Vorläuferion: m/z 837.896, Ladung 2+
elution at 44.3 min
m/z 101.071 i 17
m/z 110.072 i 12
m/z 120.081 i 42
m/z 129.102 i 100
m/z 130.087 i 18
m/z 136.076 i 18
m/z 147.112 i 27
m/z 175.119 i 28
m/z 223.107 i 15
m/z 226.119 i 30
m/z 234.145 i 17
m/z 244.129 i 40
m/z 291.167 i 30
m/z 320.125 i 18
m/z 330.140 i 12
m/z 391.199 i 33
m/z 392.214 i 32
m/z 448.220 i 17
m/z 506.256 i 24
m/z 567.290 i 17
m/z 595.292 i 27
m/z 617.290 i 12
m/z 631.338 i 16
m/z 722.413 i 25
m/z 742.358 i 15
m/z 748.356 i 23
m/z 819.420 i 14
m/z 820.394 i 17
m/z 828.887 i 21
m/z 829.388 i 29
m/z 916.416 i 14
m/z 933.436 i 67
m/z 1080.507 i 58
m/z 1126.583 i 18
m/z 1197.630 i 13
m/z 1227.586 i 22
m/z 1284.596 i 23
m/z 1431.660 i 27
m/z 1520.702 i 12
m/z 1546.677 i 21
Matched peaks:
147.11	y1 +K
234.15	y2 +S
291.17	y3 +G
392.21	y4 +T
506.26	y5 +N
748.36	y7 +NQ
933.44	y9 +GQ
1080.51	y10 +F
1227.59	y11 +F
1284.60	y12 +G
1431.66	y13 +F
1546.68	y14 +D
244.13	b2 +KD
391.20	b3 +F
448.22	b4 +G
595.29	b5 +F
742.36	b6 +F
129.10	y1-H2O
130.09	y1-NH3
617.29	y6-NH3
916.42	y9-NH3
226.12	b2-H2O
567.29	a5
828.89	parent-H2O²⁺
829.39	parent-NH3²⁺
320.13	DFG internal
101.07	imm. Q
120.08	imm. F
Assignment: KDFGFFGQNQNTGSK - 99%
Mods: none; Calculated mass: 1673.7798 Da; Intensity explained: 80%; Backbone bonds with an ion: 12 of 14; Taxon: Homo sapiens; Precursor neutral mass: 1673.777 Da; Specificity: one end was not made by the enzyme; Order not shown by the fragments: G7-Q8, N9-Q10

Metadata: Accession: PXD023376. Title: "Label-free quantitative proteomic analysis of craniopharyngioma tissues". The sample was sourced from Homo sapiens. The sample: material: tumor tissue; clinical group: adamantinomatous craniopharyngioma. enzyme=trypsin. Spectra from Q Exactive Plus, fragmentation method HCD.